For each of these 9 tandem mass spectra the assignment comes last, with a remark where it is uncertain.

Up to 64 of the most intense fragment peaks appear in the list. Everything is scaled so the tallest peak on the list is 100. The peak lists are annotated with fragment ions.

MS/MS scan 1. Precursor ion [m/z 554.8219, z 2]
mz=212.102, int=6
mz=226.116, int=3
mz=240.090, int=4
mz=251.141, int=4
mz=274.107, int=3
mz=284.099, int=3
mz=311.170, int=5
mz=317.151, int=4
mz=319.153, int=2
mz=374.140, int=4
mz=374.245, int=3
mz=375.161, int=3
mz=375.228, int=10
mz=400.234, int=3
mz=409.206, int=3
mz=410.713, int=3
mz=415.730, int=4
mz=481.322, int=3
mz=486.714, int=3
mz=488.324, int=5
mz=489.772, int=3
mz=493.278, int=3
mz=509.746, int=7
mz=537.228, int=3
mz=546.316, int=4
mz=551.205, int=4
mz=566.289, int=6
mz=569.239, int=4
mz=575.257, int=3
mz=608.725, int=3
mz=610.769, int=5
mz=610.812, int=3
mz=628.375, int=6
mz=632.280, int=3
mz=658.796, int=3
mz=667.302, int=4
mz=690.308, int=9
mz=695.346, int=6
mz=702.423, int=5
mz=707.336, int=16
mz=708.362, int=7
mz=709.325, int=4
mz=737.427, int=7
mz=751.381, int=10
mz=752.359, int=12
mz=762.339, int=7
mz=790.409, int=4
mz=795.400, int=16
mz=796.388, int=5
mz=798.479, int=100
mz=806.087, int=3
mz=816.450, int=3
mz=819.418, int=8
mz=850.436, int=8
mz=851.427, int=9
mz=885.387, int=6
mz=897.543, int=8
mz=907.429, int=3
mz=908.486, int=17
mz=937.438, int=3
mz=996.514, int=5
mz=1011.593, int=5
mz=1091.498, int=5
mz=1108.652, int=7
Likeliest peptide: unidentified
Neutral mass: 1107.629 Da

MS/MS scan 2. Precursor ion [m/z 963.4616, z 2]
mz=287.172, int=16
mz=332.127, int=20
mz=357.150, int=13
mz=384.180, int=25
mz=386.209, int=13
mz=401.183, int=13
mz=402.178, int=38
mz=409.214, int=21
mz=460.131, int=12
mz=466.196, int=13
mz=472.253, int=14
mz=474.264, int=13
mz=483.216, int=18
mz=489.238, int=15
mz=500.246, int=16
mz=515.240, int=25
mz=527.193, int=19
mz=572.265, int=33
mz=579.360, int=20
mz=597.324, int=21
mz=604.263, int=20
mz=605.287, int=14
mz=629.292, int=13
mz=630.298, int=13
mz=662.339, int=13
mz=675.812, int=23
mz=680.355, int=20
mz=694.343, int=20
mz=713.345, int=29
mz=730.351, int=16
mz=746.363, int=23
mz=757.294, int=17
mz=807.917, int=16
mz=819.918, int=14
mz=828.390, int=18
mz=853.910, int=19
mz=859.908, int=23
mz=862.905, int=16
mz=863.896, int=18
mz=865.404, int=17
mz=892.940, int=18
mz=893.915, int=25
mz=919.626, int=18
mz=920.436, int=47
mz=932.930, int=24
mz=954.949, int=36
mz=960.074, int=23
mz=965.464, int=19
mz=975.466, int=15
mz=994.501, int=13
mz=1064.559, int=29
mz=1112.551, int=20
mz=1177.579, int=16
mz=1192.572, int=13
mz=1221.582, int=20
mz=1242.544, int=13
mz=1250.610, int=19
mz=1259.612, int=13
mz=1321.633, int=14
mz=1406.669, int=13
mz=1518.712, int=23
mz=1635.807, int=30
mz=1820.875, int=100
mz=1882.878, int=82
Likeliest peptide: none found
Neutral mass: 1924.909 Da

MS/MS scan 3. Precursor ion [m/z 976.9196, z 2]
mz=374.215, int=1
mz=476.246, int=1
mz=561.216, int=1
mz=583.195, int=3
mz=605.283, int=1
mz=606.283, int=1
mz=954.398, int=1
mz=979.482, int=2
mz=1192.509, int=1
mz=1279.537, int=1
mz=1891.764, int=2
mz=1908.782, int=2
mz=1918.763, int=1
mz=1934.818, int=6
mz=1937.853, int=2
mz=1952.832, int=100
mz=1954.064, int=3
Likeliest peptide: no reliable match
Neutral mass: 1951.825 Da

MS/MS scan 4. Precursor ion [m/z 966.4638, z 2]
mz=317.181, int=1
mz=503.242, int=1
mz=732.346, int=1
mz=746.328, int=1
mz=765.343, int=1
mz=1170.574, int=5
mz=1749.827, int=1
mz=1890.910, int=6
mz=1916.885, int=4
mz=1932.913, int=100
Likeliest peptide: none found
Neutral mass: 1930.913 Da

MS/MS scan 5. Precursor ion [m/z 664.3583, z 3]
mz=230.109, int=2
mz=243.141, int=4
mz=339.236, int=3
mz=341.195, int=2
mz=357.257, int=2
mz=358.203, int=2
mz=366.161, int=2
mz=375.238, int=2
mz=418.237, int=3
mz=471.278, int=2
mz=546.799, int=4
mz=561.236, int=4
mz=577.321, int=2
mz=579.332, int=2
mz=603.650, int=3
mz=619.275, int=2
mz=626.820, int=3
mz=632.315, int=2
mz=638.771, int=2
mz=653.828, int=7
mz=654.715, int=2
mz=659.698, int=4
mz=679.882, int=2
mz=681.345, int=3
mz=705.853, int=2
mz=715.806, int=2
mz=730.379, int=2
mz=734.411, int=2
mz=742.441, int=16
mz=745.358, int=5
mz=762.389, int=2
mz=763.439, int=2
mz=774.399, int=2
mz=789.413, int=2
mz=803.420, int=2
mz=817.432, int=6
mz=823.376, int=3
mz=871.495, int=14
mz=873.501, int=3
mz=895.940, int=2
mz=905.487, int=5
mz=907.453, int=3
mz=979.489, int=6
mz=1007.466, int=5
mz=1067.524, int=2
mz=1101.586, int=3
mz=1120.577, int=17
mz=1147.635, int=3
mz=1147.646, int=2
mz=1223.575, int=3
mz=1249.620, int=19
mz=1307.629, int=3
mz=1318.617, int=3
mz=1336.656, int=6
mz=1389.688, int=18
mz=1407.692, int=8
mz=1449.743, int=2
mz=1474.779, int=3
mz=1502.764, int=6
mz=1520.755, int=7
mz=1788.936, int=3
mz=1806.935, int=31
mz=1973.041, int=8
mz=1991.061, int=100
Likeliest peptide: none found
Neutral mass: 1990.053 Da

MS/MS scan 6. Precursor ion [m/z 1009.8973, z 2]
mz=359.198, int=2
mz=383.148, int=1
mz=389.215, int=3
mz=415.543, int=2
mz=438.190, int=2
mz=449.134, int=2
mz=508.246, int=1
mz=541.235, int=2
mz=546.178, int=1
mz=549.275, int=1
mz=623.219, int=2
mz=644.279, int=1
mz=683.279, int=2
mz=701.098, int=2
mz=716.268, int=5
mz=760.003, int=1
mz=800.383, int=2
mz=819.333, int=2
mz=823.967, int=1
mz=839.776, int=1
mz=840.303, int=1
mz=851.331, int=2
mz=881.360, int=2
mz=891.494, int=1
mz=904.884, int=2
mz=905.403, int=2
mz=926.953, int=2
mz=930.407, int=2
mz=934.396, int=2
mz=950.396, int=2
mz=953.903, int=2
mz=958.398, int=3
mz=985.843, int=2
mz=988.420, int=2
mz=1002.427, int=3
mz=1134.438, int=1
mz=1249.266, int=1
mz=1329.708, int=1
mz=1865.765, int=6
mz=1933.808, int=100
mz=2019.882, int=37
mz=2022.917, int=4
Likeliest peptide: unknown
Neutral mass: 2017.780 Da

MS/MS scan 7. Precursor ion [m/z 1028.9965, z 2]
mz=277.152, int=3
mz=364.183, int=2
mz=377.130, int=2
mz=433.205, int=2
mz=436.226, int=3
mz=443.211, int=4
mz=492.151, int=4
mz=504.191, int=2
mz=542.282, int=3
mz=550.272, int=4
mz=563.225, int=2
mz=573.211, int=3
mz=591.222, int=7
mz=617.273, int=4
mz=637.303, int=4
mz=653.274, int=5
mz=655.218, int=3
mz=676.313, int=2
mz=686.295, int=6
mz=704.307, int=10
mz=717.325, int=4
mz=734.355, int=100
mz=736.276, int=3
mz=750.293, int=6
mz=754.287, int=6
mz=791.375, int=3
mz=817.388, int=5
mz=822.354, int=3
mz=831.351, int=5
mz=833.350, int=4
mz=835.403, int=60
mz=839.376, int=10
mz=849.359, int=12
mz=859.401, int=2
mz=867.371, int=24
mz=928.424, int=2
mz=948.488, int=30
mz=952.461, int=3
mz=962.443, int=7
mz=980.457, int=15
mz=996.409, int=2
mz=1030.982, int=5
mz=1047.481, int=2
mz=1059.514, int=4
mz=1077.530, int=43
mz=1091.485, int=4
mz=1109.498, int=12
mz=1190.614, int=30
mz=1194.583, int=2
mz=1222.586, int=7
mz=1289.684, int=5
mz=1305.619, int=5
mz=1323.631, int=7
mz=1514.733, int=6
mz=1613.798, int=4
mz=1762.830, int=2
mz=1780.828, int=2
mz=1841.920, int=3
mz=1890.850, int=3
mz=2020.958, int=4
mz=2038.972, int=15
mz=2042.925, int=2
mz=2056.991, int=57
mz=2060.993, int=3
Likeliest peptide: unassigned
Neutral mass: 2055.978 Da

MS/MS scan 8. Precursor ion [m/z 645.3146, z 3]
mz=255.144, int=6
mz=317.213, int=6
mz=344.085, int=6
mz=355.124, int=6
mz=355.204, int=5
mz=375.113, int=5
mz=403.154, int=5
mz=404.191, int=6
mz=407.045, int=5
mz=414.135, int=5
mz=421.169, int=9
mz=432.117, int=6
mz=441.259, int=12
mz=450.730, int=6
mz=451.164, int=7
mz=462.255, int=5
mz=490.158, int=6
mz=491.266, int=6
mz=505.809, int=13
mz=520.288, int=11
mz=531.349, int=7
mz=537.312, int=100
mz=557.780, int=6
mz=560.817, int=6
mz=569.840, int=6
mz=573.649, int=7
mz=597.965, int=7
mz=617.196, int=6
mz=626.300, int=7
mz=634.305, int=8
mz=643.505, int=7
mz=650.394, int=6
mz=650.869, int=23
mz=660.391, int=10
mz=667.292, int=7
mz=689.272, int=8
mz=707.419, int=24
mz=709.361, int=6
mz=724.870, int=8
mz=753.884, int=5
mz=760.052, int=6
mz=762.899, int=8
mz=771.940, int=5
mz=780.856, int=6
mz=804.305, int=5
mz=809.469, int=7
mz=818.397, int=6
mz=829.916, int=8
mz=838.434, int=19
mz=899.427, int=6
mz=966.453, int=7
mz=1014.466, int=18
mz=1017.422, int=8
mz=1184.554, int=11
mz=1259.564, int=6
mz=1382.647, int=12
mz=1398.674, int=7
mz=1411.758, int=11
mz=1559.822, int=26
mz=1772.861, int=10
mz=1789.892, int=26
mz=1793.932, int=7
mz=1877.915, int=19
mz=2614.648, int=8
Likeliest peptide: unidentified
Neutral mass: 1932.922 Da

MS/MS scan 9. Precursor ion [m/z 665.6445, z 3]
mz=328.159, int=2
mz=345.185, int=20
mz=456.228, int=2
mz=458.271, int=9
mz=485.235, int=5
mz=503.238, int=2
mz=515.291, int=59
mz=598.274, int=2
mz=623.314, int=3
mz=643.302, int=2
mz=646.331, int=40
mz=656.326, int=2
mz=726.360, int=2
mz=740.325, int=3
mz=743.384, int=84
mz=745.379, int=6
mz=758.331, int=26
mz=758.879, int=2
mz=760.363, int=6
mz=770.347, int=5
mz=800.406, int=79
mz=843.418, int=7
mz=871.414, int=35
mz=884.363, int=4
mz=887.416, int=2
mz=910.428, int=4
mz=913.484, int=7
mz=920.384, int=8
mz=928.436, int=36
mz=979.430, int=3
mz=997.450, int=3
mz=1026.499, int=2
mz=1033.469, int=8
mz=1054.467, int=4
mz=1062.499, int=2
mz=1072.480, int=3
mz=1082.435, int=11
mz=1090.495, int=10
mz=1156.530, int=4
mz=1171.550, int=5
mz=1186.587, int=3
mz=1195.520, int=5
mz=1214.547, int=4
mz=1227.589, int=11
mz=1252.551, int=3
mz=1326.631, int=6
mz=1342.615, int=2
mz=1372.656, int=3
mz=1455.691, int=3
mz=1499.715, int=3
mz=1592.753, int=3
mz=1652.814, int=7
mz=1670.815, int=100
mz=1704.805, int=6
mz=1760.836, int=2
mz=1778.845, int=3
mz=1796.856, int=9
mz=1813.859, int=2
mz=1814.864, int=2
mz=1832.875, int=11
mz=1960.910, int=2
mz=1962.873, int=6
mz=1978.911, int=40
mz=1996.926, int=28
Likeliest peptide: none found
Neutral mass: 1993.912 Da

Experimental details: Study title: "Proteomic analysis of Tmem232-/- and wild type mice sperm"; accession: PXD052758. Biological source: Mus musculus. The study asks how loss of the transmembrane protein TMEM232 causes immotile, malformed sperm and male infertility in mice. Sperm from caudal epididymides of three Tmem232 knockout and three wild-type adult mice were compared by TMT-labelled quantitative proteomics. Digestion: trypsin. Mass spectrometer used: timsTOF Pro. The peak lists were processed by MaxQuant, which moves fragments of known charge to their 1+ m/z.